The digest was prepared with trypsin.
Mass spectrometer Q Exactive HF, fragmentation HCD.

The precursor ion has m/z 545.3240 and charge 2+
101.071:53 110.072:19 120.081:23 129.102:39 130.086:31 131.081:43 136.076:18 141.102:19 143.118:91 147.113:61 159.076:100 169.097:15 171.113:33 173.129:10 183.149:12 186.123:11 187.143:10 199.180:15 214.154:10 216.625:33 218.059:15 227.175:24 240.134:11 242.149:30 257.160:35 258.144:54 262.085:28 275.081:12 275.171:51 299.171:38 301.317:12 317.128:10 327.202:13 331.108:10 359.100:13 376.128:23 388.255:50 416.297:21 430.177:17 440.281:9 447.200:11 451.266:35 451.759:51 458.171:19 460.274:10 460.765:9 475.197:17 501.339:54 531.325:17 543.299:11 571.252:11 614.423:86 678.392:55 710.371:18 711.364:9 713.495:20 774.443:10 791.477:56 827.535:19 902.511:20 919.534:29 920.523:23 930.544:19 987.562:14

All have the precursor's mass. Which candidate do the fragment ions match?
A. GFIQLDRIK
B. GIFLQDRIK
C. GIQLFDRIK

Which one? C, GIQLFDRIK. Series b and y, matched ions: 3 for A, 6 for B and 9 for C.

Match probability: 99%
Explained peaks: 101.071: immonium Q | 120.081: immonium F | 129.102: y1-H2O | 130.086: y1-NH3 | 143.118: a2 | 147.113: y1 | 171.113: b2 | 257.160: y4-H2O++ | 299.171: b3 | 416.297: y3 | 451.266: y7-H2O++ | 451.759: y7-NH3++ | 460.274: y7++ | 531.325: y4 | 678.392: y5 | 774.443: y6-NH3 | 791.477: y6 | 902.511: y7-NH3 | 919.534: y7